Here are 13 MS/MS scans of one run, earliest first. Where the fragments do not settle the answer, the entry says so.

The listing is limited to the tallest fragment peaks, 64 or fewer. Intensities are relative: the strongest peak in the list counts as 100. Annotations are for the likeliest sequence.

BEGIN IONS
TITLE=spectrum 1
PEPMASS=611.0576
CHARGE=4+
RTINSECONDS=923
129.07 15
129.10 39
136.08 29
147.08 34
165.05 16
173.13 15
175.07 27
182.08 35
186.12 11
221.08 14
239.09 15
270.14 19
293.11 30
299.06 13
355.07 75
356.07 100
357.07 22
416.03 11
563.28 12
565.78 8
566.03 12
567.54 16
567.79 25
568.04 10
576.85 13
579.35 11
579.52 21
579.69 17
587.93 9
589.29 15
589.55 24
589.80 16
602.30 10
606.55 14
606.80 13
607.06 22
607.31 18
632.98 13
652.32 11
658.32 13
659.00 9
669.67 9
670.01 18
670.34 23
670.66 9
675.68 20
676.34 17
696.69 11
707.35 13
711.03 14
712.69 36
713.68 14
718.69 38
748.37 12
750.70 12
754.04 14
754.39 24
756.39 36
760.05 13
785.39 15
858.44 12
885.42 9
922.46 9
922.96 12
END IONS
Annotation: imm Y 136.08 | a2 147.08 | b2 175.07 | y1 182.08 | b3-18 270.14 | y2-18 293.11 | y18^4 567.54 | y18^4 iso1 567.79 | precursor-18^4 606.55 | precursor-17^4 606.80 | precursor-17^4 iso1 607.06 | precursor-17^4 iso2 607.31 | y15^3 632.98 | y16^3 675.68 | b12-17^2 707.35 | b18^3 711.03 | y17^3 718.69 | b19^3 754.04 | y18^3 756.39 | y19^3 785.39 | b8-18 885.42
Likeliest peptide: SSIEQKTERNEKKQQMGKEY
Certainty: probable, 90%
Modifications: none | Calculated mass: 2440.2016 Da | Precursor neutral mass: 2440.201 Da | Residues whose order the peaks leave open: K6-K18

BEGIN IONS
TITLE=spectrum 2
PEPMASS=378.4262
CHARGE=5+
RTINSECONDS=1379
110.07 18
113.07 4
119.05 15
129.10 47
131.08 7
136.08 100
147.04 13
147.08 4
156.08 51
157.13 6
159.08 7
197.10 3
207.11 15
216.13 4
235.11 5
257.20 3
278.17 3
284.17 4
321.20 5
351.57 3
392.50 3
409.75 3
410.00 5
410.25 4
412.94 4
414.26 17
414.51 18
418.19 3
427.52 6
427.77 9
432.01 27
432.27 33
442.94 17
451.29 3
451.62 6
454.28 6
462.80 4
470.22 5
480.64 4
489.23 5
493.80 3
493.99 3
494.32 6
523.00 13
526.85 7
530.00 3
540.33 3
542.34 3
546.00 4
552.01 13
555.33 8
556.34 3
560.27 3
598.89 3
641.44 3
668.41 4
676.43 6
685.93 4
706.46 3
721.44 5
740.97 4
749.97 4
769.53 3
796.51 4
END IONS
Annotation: imm H 110.07 | internal AS-28 131.08 | imm Y 136.08 | y1 156.08 | internal AS 159.08 | a2 207.11 | internal SK 216.13 | b2 235.11 | internal KK 257.20 | y5^2 278.17 | y2 284.17 | y9^3 351.57 | y11^3 412.94 | internal SSKD 418.19 | y12^3 451.29 | y4 454.28 | y8^2 462.80 | y13^3 493.99 | y14^3 523.00 | y9^2 526.85 | y15^3 552.01 | y5 555.33 | y6 668.41 | y12^2 676.43 | y7 796.51
Likeliest peptide: YASSKDAIKKKLTGIKH
Certainty: secure, 99%
Modifications: none | Calculated mass: 1887.0942 Da | Precursor neutral mass: 1887.095 Da | Residues whose order the peaks leave open: Y1-A2, A7-I8, G14-I15

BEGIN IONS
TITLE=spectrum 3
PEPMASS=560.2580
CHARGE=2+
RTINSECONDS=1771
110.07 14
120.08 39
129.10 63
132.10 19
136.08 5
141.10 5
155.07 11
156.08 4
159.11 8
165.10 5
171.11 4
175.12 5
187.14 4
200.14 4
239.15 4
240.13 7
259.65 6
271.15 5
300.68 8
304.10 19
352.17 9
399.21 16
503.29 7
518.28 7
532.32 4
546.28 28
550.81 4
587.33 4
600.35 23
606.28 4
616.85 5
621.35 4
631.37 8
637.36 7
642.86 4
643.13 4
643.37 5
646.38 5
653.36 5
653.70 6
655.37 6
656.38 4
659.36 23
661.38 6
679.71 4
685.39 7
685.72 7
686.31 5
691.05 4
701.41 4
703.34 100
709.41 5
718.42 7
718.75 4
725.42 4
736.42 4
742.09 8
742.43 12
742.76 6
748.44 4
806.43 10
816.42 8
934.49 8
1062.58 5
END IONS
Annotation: y1 175.12 | b3 304.10 | y6^2 352.17 | y5 606.28 | y6-17 686.31 | y6 703.34 | y7 816.42
Likeliest peptide: GDMLPNSTER
Certainty: probable, 90%
Modifications: none | Calculated mass: 1118.5026 Da | Precursor neutral mass: 1118.501 Da | Residues whose order the peaks leave open: G1-M3, N6-E9

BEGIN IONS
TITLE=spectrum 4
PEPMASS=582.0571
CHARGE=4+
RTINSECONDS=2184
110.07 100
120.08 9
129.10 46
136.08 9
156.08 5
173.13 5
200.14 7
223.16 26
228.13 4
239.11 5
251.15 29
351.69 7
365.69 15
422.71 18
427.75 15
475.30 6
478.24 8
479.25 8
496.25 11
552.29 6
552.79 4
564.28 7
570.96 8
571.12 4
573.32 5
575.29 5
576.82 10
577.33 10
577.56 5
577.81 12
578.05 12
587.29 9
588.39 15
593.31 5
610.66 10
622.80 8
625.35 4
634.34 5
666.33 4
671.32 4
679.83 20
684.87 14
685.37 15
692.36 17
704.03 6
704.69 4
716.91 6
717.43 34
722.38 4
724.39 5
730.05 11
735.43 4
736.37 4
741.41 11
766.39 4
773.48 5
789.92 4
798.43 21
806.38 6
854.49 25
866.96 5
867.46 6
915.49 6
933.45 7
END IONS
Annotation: imm H 110.07 | internal NL-28 200.14 | a2 223.16 | internal NL 228.13 | b2 251.15 | b7^2 365.69 | b8^2 422.71 | y7^2 427.75 | y4 475.30 | b5-18 478.24 | b9^2 479.25 | b5 496.25 | b6-18 575.29 | precursor-18^4 577.56 | precursor-17^4 577.81 | b11^2 587.29 | y5 588.39 | b6 593.31 | y16^3 610.66 | b12^2 622.80 | y11^2 634.34 | b13^2 679.83 | y12^2 684.87 | y12^2 iso1 685.37 | y19^3 692.36 | y6 717.43 | y20^3 730.05 | b14^2 736.37 | y13^2 741.41 | y14-17^2 789.92 | y14^2 798.43 | y7 854.49 | y15^2 866.96 | y15^2 iso1 867.46 | y16^2 915.49
Likeliest peptide: HLGSTPHNLTDANIHELARKT
Certainty: secure, 99%
Modifications: none | Calculated mass: 2324.1985 Da | Precursor neutral mass: 2324.199 Da | Residues whose order the peaks leave open: G3-T5, A18-T21

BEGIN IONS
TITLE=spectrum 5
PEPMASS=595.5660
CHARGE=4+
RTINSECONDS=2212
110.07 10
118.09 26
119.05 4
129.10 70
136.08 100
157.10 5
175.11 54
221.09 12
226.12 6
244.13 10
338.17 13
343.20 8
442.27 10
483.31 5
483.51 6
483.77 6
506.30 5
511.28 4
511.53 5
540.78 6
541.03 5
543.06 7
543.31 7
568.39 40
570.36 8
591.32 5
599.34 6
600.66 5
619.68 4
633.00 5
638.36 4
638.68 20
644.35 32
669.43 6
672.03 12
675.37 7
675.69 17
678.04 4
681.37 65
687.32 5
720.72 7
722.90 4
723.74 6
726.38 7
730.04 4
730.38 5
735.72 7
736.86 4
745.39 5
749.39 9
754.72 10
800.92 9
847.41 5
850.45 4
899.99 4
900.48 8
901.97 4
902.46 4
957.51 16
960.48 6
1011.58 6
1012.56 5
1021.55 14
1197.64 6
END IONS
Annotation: imm H 110.07 | y1 118.09 | imm Y 136.08 | y2-18 157.10 | y2 175.11 | internal YG 221.09 | b2-18 226.12 | b2 244.13 | y3 338.17 | b3 343.20 | b4 442.27 | b10^2 506.30 | b5 570.36 | b12^2 599.34 | b17^3 600.66 | b18^3 619.68 | b19^3 638.68 | b6 669.43 | b20^3 681.37 | b14-18^2 722.90 | b21^3 735.72 | b22^3 754.72 | y17-17^2 847.41 | b17^2 900.48 | b19^2 957.51 | y19-18^2 960.48 | b10 1011.58 | b20^2 1021.55 | b12 1197.64
Likeliest peptide: KDVVKVGAVDADKHHSLGGQYGV
Certainty: secure, 99%
Modifications: none | Calculated mass: 2378.2343 Da | Precursor neutral mass: 2378.235 Da | Residues whose order the peaks leave open: K1-D2, G7-D10, A11-D12, K13-L17

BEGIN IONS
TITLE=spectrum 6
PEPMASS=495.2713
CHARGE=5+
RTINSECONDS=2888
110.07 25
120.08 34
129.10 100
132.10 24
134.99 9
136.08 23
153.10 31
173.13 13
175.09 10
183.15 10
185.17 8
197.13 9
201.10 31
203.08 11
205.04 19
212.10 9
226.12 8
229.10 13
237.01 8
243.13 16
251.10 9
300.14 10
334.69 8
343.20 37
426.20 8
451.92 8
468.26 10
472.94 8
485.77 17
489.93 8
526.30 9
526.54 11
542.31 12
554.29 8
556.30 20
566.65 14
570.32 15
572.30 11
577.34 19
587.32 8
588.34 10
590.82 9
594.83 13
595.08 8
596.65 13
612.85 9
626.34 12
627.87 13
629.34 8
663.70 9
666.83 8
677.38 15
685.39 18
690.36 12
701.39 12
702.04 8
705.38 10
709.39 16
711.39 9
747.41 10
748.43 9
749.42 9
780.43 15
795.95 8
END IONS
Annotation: imm H 110.07 | imm F 120.08 | y1 132.10 | imm Y 136.08 | a2 201.10 | b2 229.10 | b3 300.14 | y6-17^2 334.69 | y6^2 343.20 | internal PNVD 426.20 | internal KIYH 542.31 | internal PNVDK 554.29 | y5-18 570.32 | y5 588.34 | b15^3 596.65 | y15^3 626.34 | b7-18 677.38 | y6 685.39 | y17^3 701.39
Likeliest peptide: PMAAPKVRFM(+15.99)TKIYHPNVDKL
Certainty: probable, 90%
Modifications: oxidation on M10 | Calculated mass: 2471.3181 Da | Precursor neutral mass: 2471.320 Da | Residues whose order the peaks leave open: P1-M2, P5-K6, V7-H15, N17-K20

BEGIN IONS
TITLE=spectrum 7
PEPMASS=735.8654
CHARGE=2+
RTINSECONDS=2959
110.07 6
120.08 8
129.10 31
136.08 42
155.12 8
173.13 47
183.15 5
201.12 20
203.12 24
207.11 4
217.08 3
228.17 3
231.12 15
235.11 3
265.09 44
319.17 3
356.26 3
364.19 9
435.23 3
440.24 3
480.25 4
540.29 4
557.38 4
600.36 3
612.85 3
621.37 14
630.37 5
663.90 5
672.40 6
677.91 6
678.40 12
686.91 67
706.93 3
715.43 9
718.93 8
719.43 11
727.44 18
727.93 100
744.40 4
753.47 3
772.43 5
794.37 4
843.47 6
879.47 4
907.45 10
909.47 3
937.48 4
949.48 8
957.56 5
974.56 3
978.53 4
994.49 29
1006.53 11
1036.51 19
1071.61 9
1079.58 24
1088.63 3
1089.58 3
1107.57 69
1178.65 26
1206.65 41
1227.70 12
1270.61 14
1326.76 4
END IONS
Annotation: imm Y 136.08 | a2 173.13 | b2 201.12 | y2 265.09 | b4 435.23 | b9 937.48 | y9 949.48 | b10 994.49 | y10 1036.51 | a11 1079.58 | b11-18 1089.58 | b11 1107.57 | a12 1178.65 | b12 1206.65 | y12 1270.61
Likeliest peptide: SLYASGRTTGIVMD
Certainty: secure, 99%
Modifications: none | Calculated mass: 1469.7184 Da | Precursor neutral mass: 1469.716 Da | Residues whose order the peaks leave open: S1-L2, Y3-A4, G6-T9, M13-D14

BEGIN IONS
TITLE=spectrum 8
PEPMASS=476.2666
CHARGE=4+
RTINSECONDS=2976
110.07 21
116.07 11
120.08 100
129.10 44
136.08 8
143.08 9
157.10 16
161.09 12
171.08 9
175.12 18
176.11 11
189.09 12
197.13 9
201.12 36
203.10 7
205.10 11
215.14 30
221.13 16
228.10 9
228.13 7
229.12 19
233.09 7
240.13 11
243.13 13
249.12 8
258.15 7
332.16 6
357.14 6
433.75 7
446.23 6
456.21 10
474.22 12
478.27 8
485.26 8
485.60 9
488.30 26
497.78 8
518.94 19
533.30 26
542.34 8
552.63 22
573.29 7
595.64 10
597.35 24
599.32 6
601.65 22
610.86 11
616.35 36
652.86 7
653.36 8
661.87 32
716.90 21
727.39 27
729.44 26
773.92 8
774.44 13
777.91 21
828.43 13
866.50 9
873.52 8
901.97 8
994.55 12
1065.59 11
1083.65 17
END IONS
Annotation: imm H 110.07 | y1-18 129.10 | a2 215.14 | b2 243.13 | y2-17 258.15 | y12^3 478.27 | y9^2 542.34 | y10^2 610.86 | y12^2 716.90 | b13-18^2 727.39 | y13^2 773.92 | y6 774.44 | y7 873.52 | y9 1083.65
Likeliest peptide: LEINPDHPIVETLRQK
Certainty: probable, 90%
Modifications: none | Calculated mass: 1901.0371 Da | Precursor neutral mass: 1901.037 Da | Residues whose order the peaks leave open: L1-E2, P5-D6, P8-I9, E11-K16
Likely also present: VESTGVFTTMEKAGAHLQGGAKR [z=5] - b2 229.12 | b5 474.22 | y5 488.30 | b6 573.29 | y6 616.35 | y7 729.44 | y8 866.50 | y10 994.55 | y11 1065.59

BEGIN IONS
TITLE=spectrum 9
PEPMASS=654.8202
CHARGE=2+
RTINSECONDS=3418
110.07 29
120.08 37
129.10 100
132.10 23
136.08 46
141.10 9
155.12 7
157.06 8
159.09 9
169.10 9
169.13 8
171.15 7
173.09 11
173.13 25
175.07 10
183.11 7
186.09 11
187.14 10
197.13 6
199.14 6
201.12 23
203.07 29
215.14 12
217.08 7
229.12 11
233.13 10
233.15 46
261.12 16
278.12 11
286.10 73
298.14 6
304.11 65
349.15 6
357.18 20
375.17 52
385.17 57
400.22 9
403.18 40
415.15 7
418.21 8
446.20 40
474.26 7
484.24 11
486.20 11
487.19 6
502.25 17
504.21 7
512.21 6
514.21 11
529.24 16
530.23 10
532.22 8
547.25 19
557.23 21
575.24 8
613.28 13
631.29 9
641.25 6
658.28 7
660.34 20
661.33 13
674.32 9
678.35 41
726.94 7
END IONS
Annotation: y1 132.10 | imm Y 136.08 | internal VV-28 171.15 | internal AT 173.09 | internal TV-28 173.13 | a2 175.07 | internal TV-18 183.11 | internal NA 186.09 | internal VV 199.14 | internal TV 201.12 | b2 203.07 | y2-18 215.14 | internal DT 217.08 | internal VE 229.12 | internal PY-28 233.13 | y2 233.15 | internal PY 261.12 | internal YN 278.12 | b3-18 286.10 | b3 304.11 | internal YNA 349.15 | internal PYN 375.17 | b4-18 385.17 | y4-18 400.22 | b4 403.18 | internal PYNA 446.20 | a5 474.26 | b5-18 484.24 | b5 502.25 | internal EPYN 504.21 | internal PYNAT 547.25 | b6 631.29 | y6-18 660.34 | y6 678.35
Likeliest peptide: SDTVVEPYNATL
Certainty: secure, 99%
Modifications: none | Calculated mass: 1307.6245 Da | Precursor neutral mass: 1307.626 Da | Residues whose order the peaks leave open: S1-D2, P7-A10

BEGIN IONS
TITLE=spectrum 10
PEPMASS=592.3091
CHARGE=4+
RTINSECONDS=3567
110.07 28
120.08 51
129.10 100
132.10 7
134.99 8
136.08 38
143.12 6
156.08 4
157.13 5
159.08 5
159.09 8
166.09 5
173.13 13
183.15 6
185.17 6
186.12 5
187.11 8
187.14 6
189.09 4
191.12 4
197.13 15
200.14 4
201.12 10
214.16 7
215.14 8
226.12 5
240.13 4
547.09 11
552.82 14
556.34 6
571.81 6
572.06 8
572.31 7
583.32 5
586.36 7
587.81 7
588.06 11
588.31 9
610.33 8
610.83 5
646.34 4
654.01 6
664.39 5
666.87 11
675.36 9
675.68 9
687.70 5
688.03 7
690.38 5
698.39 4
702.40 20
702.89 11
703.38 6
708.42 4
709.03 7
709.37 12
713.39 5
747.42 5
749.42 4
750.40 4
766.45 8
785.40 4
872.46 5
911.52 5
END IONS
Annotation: y1 132.10 | imm Y 136.08 | a2 214.16 | y9^2 552.82 | precursor-18^4 587.81 | precursor-17^4 588.06 | precursor-17^4 iso1 588.31 | y10^2 610.33 | y16^3 646.34 | y5 664.39 | y11^2 666.87 | y17^3 675.36 | y12^2 702.40 | y18^3 709.03 | y18^3 iso1 709.37 | y13^2 766.45
Likeliest peptide: QLTSEEM(+15.99)KAIDGLNRNVRYL
Certainty: secure, 99%
Modifications: oxidation on M7 | Calculated mass: 2365.2060 Da | Precursor neutral mass: 2365.207 Da | Residues whose order the peaks leave open: Q1-L2, E5-M7, G12-R15, N16-Y19

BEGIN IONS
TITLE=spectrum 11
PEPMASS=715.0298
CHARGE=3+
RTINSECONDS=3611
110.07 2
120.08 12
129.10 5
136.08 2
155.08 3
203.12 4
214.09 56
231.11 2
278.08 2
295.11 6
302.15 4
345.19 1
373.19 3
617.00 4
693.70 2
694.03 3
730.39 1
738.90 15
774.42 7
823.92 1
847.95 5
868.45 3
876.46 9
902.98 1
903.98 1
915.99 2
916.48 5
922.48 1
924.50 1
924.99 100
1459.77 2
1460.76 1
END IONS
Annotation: imm F 120.08 | imm Y 136.08 | internal PG 155.08 | b2-64 231.11 | b2 295.11 | internal PGF 302.15 | internal PGFA 373.19 | y17^3 617.00 | precursor-64^3 693.70 | precursor-64^3 iso1 694.03 | y13-17^2 730.39 | y13^2 738.90 | y14^2 774.42 | y15^2 847.95 | y16^2 876.46 | y17-18^2 915.99 | y17-17^2 916.48 | y8 922.48 | y17^2 924.99 | y13-17 1459.77
Likeliest peptide: FM(+15.99)PGFAPLTSRGSQQYRAL
Certainty: probable, 90%
Modifications: oxidation on M2 | Calculated mass: 2142.0680 Da | Precursor neutral mass: 2142.068 Da | Residues whose order the peaks leave open: F1-M2, P7-R11, G12-L19

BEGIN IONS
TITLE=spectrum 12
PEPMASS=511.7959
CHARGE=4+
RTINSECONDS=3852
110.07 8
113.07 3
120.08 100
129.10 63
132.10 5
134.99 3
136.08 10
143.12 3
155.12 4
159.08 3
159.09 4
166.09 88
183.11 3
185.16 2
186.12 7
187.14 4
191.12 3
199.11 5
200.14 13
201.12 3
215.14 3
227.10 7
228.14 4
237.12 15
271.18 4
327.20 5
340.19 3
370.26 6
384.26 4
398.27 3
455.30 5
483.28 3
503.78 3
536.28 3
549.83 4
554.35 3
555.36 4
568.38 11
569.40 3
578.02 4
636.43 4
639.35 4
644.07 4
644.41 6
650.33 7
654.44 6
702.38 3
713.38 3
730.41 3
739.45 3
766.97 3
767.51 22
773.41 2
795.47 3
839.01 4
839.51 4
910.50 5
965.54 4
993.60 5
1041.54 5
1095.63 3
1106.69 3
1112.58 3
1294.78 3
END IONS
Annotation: imm F 120.08 | internal TG 159.08 | y1 166.09 | b2-17 183.11 | internal GK 186.12 | internal LT-28 187.14 | internal PE-28 199.11 | b2 200.14 | internal LT 215.14 | internal PE 227.10 | internal LN 228.14 | y2 237.12 | b3 271.18 | internal IPE 340.19 | b8^2 384.26 | internal GKVI 398.27 | b6 555.36 | b7-18 636.43 | internal PELNGK 639.35 | b7 654.44 | b8 767.51 | b17^2 839.01 | b17^2 iso1 839.51 | b10 993.60 | b11 1106.69
Likeliest peptide: AKAVGKVIPELNGKLTGMAF
Certainty: uncertain, 50%
Other possibilities: AKAVGKVLPELNGKLTGMAF, uncertain, 50%
The I/L forms fit the peaks equally well.
Precursor neutral mass: 2043.154 Da

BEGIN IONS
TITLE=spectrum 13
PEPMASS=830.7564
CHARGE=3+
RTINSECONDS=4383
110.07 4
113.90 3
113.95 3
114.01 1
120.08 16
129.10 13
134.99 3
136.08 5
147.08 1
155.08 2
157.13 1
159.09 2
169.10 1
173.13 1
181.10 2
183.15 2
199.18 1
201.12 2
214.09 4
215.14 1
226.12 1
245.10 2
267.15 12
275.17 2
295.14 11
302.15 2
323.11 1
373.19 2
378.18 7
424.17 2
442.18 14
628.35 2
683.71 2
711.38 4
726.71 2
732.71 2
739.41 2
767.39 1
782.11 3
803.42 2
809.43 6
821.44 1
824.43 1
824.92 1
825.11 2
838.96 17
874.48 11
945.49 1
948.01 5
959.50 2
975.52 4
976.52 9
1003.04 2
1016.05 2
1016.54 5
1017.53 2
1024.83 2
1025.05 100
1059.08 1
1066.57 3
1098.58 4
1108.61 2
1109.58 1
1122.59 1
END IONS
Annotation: imm F 120.08 | imm Y 136.08 | internal PG 155.08 | internal AP 169.10 | y2-18 201.12 | internal LT 215.14 | internal M(+15.99)P 245.10 | a2 267.15 | b2 295.14 | internal PGF 302.15 | internal PGFA 373.19 | b3-64 378.18 | b3-18 424.17 | b3 442.18 | y19^3 683.71 | y20^3 732.71 | y15^2 838.96 | y16^2 874.48 | y17^2 948.01 | y18^2 976.52 | y19-18^2 1016.05 | y19-17^2 1016.54 | y19^2 1025.05 | y20-64^2 1066.57 | y20^2 1098.58 | y10 1122.59
Likeliest peptide: FFM(+15.99)PGFAPLTSRGSQQYRALTV
Certainty: probable, 90%
Modifications: oxidation on M3 | Calculated mass: 2489.2526 Da | Precursor neutral mass: 2489.247 Da | Residues whose order the peaks leave open: P8-R12, G13-V22

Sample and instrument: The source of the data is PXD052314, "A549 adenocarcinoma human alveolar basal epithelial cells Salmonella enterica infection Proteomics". Species in the dataset: Escherichia coli and Homo sapiens. Experimental condition: strain: A549; material: cells. The peptides were analyzed without enzymatic digestion. Note that the data were acquired on Orbitrap Exploris 480 with HCD fragmentation.